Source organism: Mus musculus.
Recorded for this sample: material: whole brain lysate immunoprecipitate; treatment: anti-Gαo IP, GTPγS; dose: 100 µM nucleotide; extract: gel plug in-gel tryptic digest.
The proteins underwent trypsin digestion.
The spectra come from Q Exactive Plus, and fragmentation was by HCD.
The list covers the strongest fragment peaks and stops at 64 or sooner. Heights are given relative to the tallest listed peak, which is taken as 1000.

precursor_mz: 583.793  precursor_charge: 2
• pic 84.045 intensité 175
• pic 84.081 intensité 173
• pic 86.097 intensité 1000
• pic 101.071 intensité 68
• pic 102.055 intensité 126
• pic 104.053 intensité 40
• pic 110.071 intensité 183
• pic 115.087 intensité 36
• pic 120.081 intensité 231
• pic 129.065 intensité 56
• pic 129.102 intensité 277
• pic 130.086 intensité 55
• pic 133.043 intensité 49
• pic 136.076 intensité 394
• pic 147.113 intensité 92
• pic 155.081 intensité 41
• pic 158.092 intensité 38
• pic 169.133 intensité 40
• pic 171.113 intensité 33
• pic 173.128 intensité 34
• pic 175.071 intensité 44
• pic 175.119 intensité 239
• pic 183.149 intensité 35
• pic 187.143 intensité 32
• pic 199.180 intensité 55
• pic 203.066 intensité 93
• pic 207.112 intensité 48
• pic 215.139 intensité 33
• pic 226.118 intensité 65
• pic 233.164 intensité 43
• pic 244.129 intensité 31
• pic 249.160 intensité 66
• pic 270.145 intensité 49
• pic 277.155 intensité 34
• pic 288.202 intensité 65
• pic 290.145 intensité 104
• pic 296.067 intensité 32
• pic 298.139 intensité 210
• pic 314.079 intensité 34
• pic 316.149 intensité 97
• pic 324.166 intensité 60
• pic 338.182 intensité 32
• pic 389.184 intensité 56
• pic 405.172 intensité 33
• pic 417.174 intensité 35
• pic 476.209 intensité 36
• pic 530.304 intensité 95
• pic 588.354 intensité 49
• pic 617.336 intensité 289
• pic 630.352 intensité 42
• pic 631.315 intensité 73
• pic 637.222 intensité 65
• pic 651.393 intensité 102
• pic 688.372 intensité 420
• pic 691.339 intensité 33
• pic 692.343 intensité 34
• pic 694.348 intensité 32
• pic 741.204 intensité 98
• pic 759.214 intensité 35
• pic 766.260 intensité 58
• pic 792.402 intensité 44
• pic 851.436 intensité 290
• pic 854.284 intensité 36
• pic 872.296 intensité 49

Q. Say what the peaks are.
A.
mz,ion
175.119,y1
288.202,y2
530.304,y5
617.336,y6
688.372,y7
851.436,y8
203.066,b2
316.149,b3
158.092,y1-NH3
298.139,b3-H2O
175.071,a2
101.071,int GA-CO
129.065,int GA
249.160,int LY-CO
277.155,int LY
86.097,immonium L/I
136.076,immonium Y

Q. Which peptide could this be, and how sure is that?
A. DSLYASGANLR (0.99)

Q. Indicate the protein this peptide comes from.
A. Adhesion G protein-coupled receptor L1 (Adgrl1, Q80TR1), residues 1374 to 1384.

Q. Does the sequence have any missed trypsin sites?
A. No.

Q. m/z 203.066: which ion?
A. Peak m/z 203.066 -> b2: the first 2 residues (DS), charge 1+.